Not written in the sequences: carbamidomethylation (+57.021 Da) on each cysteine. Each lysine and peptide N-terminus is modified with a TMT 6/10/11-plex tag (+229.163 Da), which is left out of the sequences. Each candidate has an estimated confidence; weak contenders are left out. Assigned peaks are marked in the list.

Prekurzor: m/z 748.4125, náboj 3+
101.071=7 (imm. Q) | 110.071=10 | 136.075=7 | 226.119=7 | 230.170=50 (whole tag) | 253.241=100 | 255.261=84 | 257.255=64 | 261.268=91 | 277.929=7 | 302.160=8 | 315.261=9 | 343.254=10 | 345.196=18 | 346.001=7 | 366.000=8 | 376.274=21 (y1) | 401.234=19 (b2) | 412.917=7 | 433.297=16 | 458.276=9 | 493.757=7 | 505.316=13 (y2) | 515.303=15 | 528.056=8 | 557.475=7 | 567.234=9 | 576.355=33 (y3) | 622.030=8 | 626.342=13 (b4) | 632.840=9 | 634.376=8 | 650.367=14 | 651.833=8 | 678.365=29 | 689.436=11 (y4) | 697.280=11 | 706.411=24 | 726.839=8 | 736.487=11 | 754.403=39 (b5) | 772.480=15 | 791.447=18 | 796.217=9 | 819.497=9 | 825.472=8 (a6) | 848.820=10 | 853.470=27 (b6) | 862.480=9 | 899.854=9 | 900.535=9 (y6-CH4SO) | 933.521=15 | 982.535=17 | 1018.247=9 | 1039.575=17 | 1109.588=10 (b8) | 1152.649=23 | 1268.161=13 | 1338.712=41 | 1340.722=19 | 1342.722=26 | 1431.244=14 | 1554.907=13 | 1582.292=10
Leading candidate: GNPQQVQQAVQM(ox)IAEK
Probability correct: 0.99
Mods: oxidation on M12 | Molecular formula: C90[13C]8H165N25[15N]2O30S | Error: +0.5 ppm | Matched intensity: 22% | Backbone bonds with an ion: 9 of 15 | From protein: Far upstream element-binding protein (MGAL_10B027877, A0A8B6FWW3) | Position in protein: 474-489 | Protein's organism: Mytilus galloprovincialis

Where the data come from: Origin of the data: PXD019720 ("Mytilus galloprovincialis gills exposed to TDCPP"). organism=Mytilus galloprovincialis. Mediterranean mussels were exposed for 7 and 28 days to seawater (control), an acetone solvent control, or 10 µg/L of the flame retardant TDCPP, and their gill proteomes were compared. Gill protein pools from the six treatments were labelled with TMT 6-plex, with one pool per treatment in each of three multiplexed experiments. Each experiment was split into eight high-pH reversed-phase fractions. Recorded for this sample: run type: fraction series; material: gills; mixed conditions: control, solvent control (acetone) and TDCPP 10 µg/L at 7 and 28 days; extract: high pH reversed-phase peptide fraction; fraction: fraction 6. Enzyme: trypsin. Spectrometer: LTQ Orbitrap Elite.